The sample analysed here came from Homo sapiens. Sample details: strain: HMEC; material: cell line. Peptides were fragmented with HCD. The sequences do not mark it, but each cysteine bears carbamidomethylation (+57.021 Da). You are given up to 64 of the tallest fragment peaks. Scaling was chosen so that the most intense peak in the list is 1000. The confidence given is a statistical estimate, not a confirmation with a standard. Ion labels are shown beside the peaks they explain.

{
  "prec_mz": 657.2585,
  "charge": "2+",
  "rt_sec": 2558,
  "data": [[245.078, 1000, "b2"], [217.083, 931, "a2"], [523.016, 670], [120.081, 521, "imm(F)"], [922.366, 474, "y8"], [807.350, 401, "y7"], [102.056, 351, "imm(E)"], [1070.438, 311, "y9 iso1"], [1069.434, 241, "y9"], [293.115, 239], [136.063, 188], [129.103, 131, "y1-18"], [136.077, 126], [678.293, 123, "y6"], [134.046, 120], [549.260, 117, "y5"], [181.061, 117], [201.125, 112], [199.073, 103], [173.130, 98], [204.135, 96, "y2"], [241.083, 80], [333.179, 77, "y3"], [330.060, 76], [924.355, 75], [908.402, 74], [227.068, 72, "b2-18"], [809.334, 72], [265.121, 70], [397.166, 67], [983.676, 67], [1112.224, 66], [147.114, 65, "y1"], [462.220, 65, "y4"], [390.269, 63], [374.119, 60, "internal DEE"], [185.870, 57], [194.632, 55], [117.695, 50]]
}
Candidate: DEFDEESEEGK, 0.99
Modifications: none
Chemical formula: C53H76N12O27
Error: +6.2 ppm
Share of listed intensity explained: 66%
Cleavages seen: 9 of 10
Source protein: Serine/threonine-protein kinase OSR1 (OXSR1, O95747)
Position in protein: 341-351
Organism: Homo sapiens
Neutral mass: 1312.502 Da
Residues whose order the peaks leave open: D1-E2